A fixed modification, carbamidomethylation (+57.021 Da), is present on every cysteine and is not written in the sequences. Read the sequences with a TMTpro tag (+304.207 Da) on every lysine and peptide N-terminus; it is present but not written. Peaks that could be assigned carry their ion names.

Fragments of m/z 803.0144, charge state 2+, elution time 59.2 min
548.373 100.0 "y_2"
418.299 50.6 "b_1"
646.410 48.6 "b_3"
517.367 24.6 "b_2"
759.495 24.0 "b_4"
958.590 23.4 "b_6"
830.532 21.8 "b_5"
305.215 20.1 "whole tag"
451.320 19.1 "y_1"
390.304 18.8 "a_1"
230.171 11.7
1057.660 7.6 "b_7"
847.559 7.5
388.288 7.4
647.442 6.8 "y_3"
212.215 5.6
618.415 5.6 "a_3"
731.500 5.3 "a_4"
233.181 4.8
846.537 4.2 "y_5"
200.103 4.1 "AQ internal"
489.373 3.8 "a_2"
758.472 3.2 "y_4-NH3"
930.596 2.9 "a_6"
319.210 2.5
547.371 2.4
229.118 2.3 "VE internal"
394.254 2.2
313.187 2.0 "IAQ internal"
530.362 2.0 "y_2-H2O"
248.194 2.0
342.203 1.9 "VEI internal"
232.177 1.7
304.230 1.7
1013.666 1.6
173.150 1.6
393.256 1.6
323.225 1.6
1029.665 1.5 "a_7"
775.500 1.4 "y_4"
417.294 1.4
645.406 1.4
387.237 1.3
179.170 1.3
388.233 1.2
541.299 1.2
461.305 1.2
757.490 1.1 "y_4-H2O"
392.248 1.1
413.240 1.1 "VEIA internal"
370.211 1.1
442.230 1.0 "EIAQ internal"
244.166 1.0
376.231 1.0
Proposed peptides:
#1 LVEIAQVPK - 99%
Modified residues: only the fixed ones
Formula: C62[13C]14H131N13[15N]4O19
Monoisotopic mass: 1604.0158 Da
Precursor mass error: -1.0 ppm
Explained intensity: 86%
Backbone bonds with an ion: 8 of 8
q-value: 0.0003
Taxon: Rattus norvegicus

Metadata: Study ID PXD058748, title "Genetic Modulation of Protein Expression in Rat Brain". Source organism: Rattus norvegicus. Experimental condition: material: whole brain. The proteins had been digested by trypsin. The mass spectrometer used was Orbitrap Fusion, with HCD as the fragmentation method.